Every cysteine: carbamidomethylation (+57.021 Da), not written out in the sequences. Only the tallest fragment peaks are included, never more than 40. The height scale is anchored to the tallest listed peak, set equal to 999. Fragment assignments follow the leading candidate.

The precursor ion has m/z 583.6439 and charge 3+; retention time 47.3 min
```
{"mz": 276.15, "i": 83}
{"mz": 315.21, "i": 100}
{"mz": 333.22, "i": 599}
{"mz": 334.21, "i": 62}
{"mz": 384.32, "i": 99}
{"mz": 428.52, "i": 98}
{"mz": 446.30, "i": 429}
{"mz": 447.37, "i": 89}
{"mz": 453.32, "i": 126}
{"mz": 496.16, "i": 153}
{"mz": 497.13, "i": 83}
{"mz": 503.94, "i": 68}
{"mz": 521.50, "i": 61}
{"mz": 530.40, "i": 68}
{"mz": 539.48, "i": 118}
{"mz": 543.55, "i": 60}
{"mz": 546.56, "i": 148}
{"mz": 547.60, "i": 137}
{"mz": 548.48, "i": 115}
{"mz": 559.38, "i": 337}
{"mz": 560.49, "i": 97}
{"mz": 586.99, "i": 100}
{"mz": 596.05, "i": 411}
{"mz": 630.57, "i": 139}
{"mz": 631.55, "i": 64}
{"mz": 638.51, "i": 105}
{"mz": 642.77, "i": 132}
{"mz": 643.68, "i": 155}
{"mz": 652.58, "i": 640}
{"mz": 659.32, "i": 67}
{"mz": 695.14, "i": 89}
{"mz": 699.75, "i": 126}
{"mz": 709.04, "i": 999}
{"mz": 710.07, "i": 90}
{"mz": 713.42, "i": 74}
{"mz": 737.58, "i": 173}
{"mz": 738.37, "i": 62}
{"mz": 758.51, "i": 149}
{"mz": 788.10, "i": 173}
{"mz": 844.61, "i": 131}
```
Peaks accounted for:
y2 +TR	276.15
y3 +G	333.22
y4 +L	446.30
y5 +L	559.38
y6 +A	630.57
y7 +Q	758.51
y8++ +M[Oxidation]	453.32
b7	713.42
b8 +M	844.61
b9++ +M[Oxidation]	496.16
b11++ +QA	596.05
b12++ +L	652.58
b13++ +L	709.04
b14++ +G	737.58
b15++ +T	788.10
y3-H2O	315.21
y12-H2O++	638.51
b11-H2O++	586.99
y4 isotope	447.37
y6 isotope	631.55
Best hit: VRISADAMM[Oxidation]QALLGTR
Reliability: 95%
Explained intensity: 72%
Backbone bonds with an ion: 9 of 15
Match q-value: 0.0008
Source protein: Troponin I, cardiac muscle (Tnni3, P48787)
Residues: 148-163
Protein's organism: Mus musculus
Precursor neutral mass: 1747.910 Da
Residues the ladder does not order: V1-A7

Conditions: This one is from Mus musculus. Sample details: material: heart ventricle lysate; treatment: IgG isotype control antibody. Proteins were digested with trypsin. The mass spectrometer used was LTQ Orbitrap Discovery, with CID as the fragmentation method. Fragment m/z values are accurate only to about 0.5.